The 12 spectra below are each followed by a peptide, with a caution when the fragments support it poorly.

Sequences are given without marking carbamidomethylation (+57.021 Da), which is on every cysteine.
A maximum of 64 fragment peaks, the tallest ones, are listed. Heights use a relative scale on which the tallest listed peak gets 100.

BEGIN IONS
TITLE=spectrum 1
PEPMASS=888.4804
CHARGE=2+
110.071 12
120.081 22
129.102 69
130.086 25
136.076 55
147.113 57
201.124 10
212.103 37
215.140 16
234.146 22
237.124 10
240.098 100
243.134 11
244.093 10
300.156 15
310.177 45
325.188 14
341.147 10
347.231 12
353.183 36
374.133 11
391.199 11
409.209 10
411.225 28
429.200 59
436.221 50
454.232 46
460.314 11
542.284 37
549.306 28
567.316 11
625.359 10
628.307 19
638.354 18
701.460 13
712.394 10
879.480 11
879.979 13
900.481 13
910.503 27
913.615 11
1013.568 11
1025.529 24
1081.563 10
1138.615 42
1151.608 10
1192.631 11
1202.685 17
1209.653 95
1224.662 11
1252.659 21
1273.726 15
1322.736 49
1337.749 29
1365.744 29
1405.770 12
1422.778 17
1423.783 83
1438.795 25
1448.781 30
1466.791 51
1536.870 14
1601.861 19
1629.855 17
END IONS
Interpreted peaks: none
Peptide: unidentified

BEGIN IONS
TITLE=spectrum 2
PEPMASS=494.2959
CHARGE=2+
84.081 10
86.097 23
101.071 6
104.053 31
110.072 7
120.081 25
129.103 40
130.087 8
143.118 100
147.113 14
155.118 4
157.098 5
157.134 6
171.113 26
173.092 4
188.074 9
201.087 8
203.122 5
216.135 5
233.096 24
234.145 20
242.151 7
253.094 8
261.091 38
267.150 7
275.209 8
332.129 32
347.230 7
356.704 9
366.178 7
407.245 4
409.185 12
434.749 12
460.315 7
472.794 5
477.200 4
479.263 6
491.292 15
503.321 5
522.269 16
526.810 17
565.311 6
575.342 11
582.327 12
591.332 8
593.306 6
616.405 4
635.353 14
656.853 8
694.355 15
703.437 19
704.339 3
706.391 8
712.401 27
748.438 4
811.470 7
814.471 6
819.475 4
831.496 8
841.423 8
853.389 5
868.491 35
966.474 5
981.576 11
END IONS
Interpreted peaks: 147.113 is y1 +K | 275.209 is y2 +K | 503.321 is y4 +LN[+0.9840] | 616.405 is y5 +L | 703.437 is y6 +S | 171.113 is b1 +[+42.0106]-K | 129.103 is y1-H2O | 130.087 is y1-NH3 | 143.118 is a1 | 84.081 is imm. K-NH3 | 86.097 is imm. L/I
Peptide: [+42.0106]-KNSLLN[+0.9840]KK
Reliability: very strong, 99%
Molecular formula: C43H78N12O14
Precursor error: +1.2 ppm
Share of listed intensity explained: 30%
Backbone bonds with an ion: 6 of 7
Residues whose order the peaks leave open: L5-N6

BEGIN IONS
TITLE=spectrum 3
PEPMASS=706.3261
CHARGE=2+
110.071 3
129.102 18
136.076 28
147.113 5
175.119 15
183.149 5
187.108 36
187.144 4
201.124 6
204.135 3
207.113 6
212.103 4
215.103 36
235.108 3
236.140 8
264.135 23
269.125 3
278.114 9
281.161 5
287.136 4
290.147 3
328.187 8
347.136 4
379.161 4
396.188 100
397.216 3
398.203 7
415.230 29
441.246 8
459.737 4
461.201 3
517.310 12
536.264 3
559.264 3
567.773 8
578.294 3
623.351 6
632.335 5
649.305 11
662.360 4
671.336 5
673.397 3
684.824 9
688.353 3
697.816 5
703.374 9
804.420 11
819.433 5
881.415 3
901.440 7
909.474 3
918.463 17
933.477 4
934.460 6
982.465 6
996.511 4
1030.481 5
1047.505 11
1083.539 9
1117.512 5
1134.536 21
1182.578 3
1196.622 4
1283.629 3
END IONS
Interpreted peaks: 175.119 is y1 +R | 290.147 is y2 +D | 517.310 is y4 +KV | 632.335 is y5 +D | 703.374 is y6 +A | 804.420 is y7 +T | 918.463 is y8 +N | 459.737 is y8^2 | 1047.505 is y9 +E | 1134.536 is y10 +S | 567.773 is y10^2 | 649.305 is y11^2 +Y | 901.440 is y8-NH3 | 1030.481 is y9-NH3 | 1117.512 is y10-NH3 | 559.264 is y10-NH3^2 | 269.125 is internal-NTA-H2O | 287.136 is internal-NTA | 136.076 is imm. Y
Peptide: [+42.0106]-AYSENTADKVDR with an M+1 precursor
Reliability: very strong, 99%
Molecular formula: C58H91N17O24
Share of listed intensity explained: 30%
Backbone bonds with an ion: 10 of 11
Residues whose order the peaks leave open: K9-V10

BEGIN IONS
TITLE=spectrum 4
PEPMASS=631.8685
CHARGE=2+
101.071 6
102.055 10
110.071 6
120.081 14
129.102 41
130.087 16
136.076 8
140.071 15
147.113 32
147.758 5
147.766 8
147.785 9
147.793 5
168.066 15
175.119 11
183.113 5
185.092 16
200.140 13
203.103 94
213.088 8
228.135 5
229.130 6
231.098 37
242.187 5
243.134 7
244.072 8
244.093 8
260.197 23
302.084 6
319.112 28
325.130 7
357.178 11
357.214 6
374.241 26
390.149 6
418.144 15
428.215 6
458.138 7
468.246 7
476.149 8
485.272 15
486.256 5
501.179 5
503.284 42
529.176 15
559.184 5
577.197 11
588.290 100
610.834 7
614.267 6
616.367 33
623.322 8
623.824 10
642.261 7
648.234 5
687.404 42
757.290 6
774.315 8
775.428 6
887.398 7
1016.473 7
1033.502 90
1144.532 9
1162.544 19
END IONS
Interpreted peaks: 147.113 is y1 +K | 260.197 is y2 +I | 374.241 is b3 +IFL | 503.284 is b4 +E | 616.367 is b5 +L | 129.102 is y1-H2O | 130.087 is y1-NH3 | 242.187 is y2-H2O | 485.272 is b4-H2O | 102.055 is imm. E | 120.081 is imm. F
Peptide: IFLELGKN[+0.9840]SIK
Reliability: strong, 95%
Molecular formula: C59H99N13O17
Precursor error: -4.5 ppm
Share of listed intensity explained: 25%
Backbone bonds with an ion: 5 of 10
Residues whose order the peaks leave open: I1-L3, G6-S9

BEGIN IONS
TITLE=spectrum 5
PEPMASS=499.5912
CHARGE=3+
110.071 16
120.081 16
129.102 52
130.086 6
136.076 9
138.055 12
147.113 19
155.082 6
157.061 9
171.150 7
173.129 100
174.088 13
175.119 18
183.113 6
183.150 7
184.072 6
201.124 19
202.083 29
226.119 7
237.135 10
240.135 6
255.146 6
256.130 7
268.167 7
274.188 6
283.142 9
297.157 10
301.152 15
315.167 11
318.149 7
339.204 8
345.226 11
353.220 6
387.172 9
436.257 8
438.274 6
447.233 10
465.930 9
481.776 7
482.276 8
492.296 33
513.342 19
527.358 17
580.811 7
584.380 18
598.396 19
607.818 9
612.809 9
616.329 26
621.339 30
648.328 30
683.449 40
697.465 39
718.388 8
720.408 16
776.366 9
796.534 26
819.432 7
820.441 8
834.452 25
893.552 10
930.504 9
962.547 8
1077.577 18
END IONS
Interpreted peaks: 175.119 is y1 +R | 274.188 is y2 +V | 345.226 is y3 +A | 492.296 is y4 +F | 621.339 is y5 +E | 720.408 is y6 +V | 834.452 is y7 +N | 962.547 is y8 +K | 481.776 is y8^2 | 1077.577 is y9 +D | 612.809 is y10^2 +M[+15.9949] | 648.328 is y11^2 +A | 201.124 is b2 +SI | 776.366 is b7 | 580.811 is y10-CH4SO^2 | 616.329 is y11-CH4SO^2 | 183.113 is b2-H2O | 173.129 is a2 | 447.233 is internal-VEFA | 120.081 is imm. F | 482.276 is y8^2 M+1
Peptide: SIAM[+15.9949]DKNVEFAVR with an M+1 precursor
Reliability: very strong, 99%
Molecular formula: C64H106N18O21S
Share of listed intensity explained: 42%
Backbone bonds with an ion: 11 of 12
Residues whose order the peaks leave open: S1-I2

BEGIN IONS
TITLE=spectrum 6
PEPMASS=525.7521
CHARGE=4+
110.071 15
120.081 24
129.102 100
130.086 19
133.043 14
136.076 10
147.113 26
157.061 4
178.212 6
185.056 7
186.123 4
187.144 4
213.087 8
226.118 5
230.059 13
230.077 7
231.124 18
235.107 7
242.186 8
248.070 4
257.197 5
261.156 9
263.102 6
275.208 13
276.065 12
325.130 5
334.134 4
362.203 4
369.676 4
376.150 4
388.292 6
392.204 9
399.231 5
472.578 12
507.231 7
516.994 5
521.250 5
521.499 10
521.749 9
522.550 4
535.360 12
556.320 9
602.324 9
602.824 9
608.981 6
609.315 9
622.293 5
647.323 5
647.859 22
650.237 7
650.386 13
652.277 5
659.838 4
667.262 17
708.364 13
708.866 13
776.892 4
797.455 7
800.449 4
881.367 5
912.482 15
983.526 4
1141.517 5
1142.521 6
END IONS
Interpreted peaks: none
Peptide: unassigned

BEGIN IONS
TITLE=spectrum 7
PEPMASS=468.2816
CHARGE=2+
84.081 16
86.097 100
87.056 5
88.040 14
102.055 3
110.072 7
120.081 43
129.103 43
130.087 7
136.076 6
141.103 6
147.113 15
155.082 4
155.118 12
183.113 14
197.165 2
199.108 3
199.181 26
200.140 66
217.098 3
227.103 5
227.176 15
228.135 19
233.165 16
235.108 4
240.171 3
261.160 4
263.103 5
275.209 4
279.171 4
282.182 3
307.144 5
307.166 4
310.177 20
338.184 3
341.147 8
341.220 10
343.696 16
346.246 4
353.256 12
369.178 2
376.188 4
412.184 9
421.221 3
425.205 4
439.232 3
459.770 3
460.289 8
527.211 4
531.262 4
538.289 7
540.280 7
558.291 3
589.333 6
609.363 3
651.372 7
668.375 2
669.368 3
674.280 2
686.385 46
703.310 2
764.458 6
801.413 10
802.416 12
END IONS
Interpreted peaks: none
Peptide: none found

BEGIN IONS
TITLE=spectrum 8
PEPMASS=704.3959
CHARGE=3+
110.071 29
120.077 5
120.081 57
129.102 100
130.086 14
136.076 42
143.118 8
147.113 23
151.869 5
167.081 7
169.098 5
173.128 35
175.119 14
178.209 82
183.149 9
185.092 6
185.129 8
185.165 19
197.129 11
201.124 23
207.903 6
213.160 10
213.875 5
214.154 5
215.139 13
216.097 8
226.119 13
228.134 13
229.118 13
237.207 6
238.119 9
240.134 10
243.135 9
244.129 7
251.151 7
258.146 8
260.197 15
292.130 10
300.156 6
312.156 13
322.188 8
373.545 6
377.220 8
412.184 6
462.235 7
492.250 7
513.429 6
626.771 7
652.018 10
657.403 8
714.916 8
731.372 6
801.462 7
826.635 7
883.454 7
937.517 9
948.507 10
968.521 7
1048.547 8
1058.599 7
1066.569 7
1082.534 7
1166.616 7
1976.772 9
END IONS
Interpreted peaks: none
Peptide: unidentified

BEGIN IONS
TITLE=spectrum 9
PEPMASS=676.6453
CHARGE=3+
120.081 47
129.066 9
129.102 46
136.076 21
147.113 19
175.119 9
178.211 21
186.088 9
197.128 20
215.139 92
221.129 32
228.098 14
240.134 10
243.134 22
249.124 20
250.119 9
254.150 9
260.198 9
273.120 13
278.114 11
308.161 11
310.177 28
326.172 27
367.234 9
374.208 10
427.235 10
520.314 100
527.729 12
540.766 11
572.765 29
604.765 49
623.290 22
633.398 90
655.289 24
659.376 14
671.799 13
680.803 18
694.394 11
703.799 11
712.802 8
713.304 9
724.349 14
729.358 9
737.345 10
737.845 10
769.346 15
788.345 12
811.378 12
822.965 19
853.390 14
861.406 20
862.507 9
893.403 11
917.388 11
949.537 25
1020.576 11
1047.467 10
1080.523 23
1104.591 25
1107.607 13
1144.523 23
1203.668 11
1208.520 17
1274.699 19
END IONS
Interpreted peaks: 175.119 is y1 +R | 788.345 is y6 | 917.388 is y7 +E | 527.729 is y8^2 +H | 1208.520 is y10 +PG | 604.765 is y10^2 | 655.289 is y11^2 +T | 712.802 is y12^2 +D | 769.346 is y13^2 +L | 893.403 is y15^2 +TF | 243.134 is b2 +EI | 724.349 is y6-CH4SO | 853.390 is y7-CH4SO | 1047.467 is y9-CH4SO | 1144.523 is y10-CH4SO | 572.765 is y10-CH4SO^2 | 623.290 is y11-CH4SO^2 | 680.803 is y12-CH4SO^2 | 703.799 is y12-H2O^2 | 737.345 is y13-CH4SO^2 | 861.406 is y15-CH4SO^2 | 326.172 is b3-H2O | 215.139 is a2 | 120.081 is imm. F | 713.304 is y12^2 M+1 | 737.845 is y13-CH4SO^2 M+1
Peptide: EITFLDTPGHEAFTM[+15.9949]M[+15.9949]R
Reliability: very strong, 99%
Molecular formula: C88H134N22O29S2
Precursor error: +0.6 ppm
Share of listed intensity explained: 42%
Backbone bonds with an ion: 9 of 16
Residues whose order the peaks leave open: E1-I2, T3-F4, P8-G9, A12-M16

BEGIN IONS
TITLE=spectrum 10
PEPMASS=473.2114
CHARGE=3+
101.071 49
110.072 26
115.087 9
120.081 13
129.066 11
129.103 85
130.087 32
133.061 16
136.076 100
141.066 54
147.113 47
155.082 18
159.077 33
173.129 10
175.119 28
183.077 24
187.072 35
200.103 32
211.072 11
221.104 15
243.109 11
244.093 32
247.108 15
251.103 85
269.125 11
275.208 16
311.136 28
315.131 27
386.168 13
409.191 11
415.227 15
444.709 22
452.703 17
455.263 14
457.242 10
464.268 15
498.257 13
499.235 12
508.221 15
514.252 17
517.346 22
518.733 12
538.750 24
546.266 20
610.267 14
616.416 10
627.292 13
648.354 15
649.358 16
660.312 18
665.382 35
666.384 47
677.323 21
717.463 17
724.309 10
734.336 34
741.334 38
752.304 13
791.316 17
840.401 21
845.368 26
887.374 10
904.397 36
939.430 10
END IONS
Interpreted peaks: none
Peptide: unknown

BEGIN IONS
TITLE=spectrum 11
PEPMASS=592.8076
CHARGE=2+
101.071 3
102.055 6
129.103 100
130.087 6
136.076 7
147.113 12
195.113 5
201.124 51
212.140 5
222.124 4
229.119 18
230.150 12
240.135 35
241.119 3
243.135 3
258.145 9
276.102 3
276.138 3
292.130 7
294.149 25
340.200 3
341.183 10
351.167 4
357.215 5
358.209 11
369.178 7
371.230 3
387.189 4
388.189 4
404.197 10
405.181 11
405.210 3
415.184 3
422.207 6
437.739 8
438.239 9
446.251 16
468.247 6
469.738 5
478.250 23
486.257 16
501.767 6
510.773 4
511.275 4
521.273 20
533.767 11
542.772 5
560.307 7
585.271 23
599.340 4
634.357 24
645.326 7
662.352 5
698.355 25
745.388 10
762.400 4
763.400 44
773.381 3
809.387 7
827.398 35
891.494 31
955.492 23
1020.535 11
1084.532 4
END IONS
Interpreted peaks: 147.113 is y1 +K | 294.149 is y2 +M[+15.9949] | 422.207 is y3 +Q | 585.271 is y4 +Y | 698.355 is y5 +L | 827.398 is y6 +E | 955.492 is y7 +K | 478.250 is y7^2 | 1084.532 is y8 +E | 542.772 is y8^2 | 229.119 is b2 +VE | 357.215 is b3 +K | 486.257 is b4 +E | 599.340 is b5 +L | 762.400 is b6 +Y | 129.103 is y1-H2O | 130.087 is y1-NH3 | 230.150 is y2-CH4SO | 276.138 is y2-H2O | 358.209 is y3-CH4SO | 404.197 is y3-H2O | 405.181 is y3-NH3 | 521.273 is y4-CH4SO | 634.357 is y5-CH4SO | 763.400 is y6-CH4SO | 809.387 is y6-H2O | 891.494 is y7-CH4SO | 446.251 is y7-CH4SO^2 | 469.738 is y7-NH3^2 | 1020.535 is y8-CH4SO | 510.773 is y8-CH4SO^2 | 533.767 is y8-H2O^2 | 468.247 is b4-H2O | 201.124 is a2 | 560.307 is precursor-CH4SO^2 | 240.135 is internal-EK-H2O | 243.135 is internal-EL | 258.145 is internal-EK | 276.102 is internal-QM[+15.9949] | 292.130 is internal-YQ | 369.178 is internal-EKE-H2O | 371.230 is internal-KEL | 387.189 is internal-EKE | 405.210 is internal-LYQ | 101.071 is imm. Q | 102.055 is imm. E | 136.076 is imm. Y | 511.275 is y8-CH4SO^2 M+1
Peptide: VEKELYQM[+15.9949]K with an M+1 precursor
Reliability: very strong, 99%
Molecular formula: C52H86N12O17S
Share of listed intensity explained: 89%
Backbone bonds with an ion: 8 of 8
Residues whose order the peaks leave open: none

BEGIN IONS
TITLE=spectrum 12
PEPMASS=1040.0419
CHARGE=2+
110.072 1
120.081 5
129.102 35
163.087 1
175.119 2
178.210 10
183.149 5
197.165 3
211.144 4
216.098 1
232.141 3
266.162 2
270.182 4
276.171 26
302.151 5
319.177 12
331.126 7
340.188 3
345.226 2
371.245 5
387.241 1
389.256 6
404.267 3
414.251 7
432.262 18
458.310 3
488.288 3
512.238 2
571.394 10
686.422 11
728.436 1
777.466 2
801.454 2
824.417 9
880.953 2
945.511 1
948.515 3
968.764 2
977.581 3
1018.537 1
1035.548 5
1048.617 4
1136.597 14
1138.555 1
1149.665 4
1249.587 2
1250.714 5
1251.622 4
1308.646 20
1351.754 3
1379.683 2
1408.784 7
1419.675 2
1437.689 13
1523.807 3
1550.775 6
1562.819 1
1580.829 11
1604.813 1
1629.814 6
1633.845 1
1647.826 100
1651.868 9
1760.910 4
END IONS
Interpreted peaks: 175.119 is y1 +R | 232.141 is y2 +G | 345.226 is y3 +L | 458.310 is y4 +L | 571.394 is y5 +I | 686.422 is y6 +D | 801.454 is y7 +D | 948.515 is y8 +F | 1035.548 is y9 +S | 1136.597 is y10 +T | 1251.622 is y11 +D | 1308.646 is y12 +G | 1437.689 is y13 +E | 1550.775 is y14 +L | 1647.826 is y15 +P | 824.417 is y15^2 | 1760.910 is y16 +I | 880.953 is y16^2 | 1419.675 is y13-H2O | 1629.814 is y15-H2O | 183.149 is internal-IP-CO | 211.144 is internal-IP | 340.188 is internal-PLE | 512.238 is internal-PLEGD | 120.081 is imm. F
Peptide: [+42.0106]-FKIPLEGDTSFDDILLGR with an M+1 precursor
Reliability: very strong, 99%
Molecular formula: C95H148N22O30
Share of listed intensity explained: 52%
Backbone bonds with an ion: 16 of 17
Residues whose order the peaks leave open: F1-K2

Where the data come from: The sample was sourced from Borreliella burgdorferi.